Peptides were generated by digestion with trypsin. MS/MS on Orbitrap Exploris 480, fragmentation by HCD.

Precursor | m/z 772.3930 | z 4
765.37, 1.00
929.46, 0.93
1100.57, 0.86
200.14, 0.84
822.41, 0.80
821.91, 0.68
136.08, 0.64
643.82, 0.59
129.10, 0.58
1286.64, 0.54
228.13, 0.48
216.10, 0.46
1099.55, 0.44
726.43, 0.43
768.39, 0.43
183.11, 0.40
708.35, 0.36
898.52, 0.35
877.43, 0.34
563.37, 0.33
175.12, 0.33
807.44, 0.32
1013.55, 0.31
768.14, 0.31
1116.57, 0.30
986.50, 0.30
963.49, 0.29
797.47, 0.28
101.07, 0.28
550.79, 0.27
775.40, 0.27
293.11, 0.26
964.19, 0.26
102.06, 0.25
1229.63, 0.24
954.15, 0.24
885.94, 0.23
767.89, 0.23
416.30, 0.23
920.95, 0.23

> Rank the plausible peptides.
QVNPTKGVYEISQLNEGESDTAYFKLR
Confidence: near certain

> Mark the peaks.
y(13)++ at 765.37, y(9) at 1100.57, a(2) at 200.14, y(14)++ isotope at 822.41, y(14)++ at 821.91, imm(Y) at 136.08, y(11)++ at 643.82, y(11) at 1286.64, b(2) at 228.13, int(SQ) at 216.10, b(10)-NH3 at 1099.55, y(5) at 726.43, precursor-NH3++++ isotope at 768.39, y(12)++ at 708.35, y(7) at 898.52, y(15)-NH3++ at 877.43, y(4) at 563.37, y(1) at 175.12, b(8)-NH3 at 807.44, y(8) at 1013.55, precursor-NH3++++ at 768.14, b(10) at 1116.57, y(6) at 797.47, a(1) at 101.07, y(9)++ at 550.79, int(YE) at 293.11, imm(E) at 102.06, y(15)++ at 885.94, precursor-H2O++++ at 767.89, y(3) at 416.30

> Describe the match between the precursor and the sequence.
The computed m/z is 772.3912; the error is therefore +2.3 ppm.

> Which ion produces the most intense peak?
Assignment for m/z 765.37: y(13)++, i.e. the last 13 residues (NEGESDTAYFKLR), charge 2+.